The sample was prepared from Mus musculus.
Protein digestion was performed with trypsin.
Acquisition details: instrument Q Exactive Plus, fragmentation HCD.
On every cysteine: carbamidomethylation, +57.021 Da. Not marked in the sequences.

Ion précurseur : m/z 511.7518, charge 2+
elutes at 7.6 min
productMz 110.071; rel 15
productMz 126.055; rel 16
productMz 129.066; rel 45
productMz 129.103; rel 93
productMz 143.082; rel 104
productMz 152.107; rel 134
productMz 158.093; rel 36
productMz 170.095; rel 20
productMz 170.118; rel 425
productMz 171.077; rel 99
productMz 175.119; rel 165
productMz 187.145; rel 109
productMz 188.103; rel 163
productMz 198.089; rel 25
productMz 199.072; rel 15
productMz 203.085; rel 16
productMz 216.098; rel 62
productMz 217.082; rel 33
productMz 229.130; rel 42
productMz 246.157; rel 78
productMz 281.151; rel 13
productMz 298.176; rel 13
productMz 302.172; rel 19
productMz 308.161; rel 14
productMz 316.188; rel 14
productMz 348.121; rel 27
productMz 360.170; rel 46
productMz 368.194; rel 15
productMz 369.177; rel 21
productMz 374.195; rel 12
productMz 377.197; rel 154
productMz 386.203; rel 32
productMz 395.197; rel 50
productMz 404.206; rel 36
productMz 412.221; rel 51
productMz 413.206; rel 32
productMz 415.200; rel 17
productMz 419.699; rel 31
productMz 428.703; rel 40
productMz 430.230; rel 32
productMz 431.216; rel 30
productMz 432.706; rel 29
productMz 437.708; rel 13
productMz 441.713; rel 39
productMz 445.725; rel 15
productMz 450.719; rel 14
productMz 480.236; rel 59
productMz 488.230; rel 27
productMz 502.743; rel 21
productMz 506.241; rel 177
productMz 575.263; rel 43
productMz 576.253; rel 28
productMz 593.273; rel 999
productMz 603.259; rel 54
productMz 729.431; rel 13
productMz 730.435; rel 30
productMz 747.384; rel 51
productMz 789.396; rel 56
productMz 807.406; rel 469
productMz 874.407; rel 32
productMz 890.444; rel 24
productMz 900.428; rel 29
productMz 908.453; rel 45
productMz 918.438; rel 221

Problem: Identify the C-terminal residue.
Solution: R (arginine).

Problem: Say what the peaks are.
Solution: 175.12 y1 +R | 246.16 y2 +A | 377.20 y3 +M | 506.24 y4 +E | 593.27 y5 +S | 807.41 y6 +K[+86.0368] | 404.21 y6 2+ | 908.45 y7 +T | 216.10 b2 +NT | 430.23 b3 +K[+86.0368] | 158.09 y1-NH3 | 229.13 y2-NH3 | 360.17 y3-NH3 | 488.23 y4-H2O | 575.26 y5-H2O | 789.40 y6-H2O | 395.20 y6-H2O 2+ | 890.44 y7-H2O | 445.73 y7-H2O 2+ | 198.09 b2-H2O | 199.07 b2-NH3 | 412.22 b3-H2O | 413.21 b3-NH3 | 188.10 a2 | 502.74 precursor-H2O 2+ | 203.09 int(MA) | 217.08 int(SE) | 298.18 int(TK[+86.0368]-H2O) | 302.17 int(K[+86.0368]S) | 316.19 int(TK[+86.0368]) | 348.12 int(SEM) | 431.22 int(K[+86.0368]SE)

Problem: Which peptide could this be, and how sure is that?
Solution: NTK[+86.0368]SEMAR
Posterior probability: 0.90

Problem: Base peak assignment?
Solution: m/z 593.273 corresponds to y5, i.e. the last 5 residues (SEMAR), charge 1+.

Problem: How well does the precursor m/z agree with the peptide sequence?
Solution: With a calculated m/z of 511.7504, the error comes to +2.7 ppm.